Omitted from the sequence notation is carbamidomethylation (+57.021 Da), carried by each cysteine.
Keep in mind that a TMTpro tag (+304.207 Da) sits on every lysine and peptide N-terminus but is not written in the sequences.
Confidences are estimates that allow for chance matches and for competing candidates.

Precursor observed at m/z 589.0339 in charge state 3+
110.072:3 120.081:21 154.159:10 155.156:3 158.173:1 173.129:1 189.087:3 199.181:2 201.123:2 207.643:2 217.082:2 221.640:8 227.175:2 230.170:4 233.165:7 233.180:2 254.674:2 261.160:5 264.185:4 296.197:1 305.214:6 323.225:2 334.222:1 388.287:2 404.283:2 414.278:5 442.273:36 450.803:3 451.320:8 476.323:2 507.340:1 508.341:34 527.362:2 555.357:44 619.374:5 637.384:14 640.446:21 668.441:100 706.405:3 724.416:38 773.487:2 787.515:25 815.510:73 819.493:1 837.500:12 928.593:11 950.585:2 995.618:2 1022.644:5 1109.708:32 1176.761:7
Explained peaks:
m/z 451.320: y1+ +K
m/z 508.341: y2+ +G
m/z 254.674: y2++
m/z 637.384: y3+ +E
m/z 724.416: y4+ +S
m/z 837.500: y5+ +L
m/z 950.585: y6+ +L
m/z 442.273: b1+ +H
m/z 221.640: b1++
m/z 555.357: b2+ +L
m/z 668.441: b3+ +L
m/z 815.510: b4+ +F
m/z 928.593: b5+ +L
m/z 619.374: y3-H2O+
m/z 706.405: y4-H2O+
m/z 819.493: y5-H2O+
m/z 414.278: a1+
m/z 527.362: a2+
m/z 640.446: a3+
m/z 787.515: a4+
m/z 173.129: LS-CO internal
m/z 189.087: SE-CO internal
m/z 199.181: LL-CO internal
m/z 201.123: LS internal
m/z 217.082: SE internal
m/z 227.175: LL internal
m/z 233.165: LF-CO internal
m/z 261.160: LF internal
m/z 110.072: immonium H
m/z 120.081: immonium F
m/z 305.214: tag ion
Possible identities:
- HLLFLLSEGK - 99%
Calculated mass: 1764.0795 Da
Mass error: +0.2 ppm
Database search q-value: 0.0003
Source protein: Nuclear receptor coactivator 5-like (LOC103066482, A0A9F2R6E6)
Protein positions: 255-264
Protein's organism: Python bivittatus
Measured neutral mass: 1764.080 Da
Order not fixed by the main ion series: none

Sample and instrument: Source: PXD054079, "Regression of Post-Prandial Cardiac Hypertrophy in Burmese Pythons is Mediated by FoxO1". The sample comes from Python bivittatus. Sample details: material: heart ventricle tissue; mixed: pooled feeding timepoints (TMT multiplex). enzyme=trypsin. Instrument: Q Exactive HF-X. These are deconvoluted peaks, so an ion of higher charge, the precursor included, can appear at its 1+ m/z.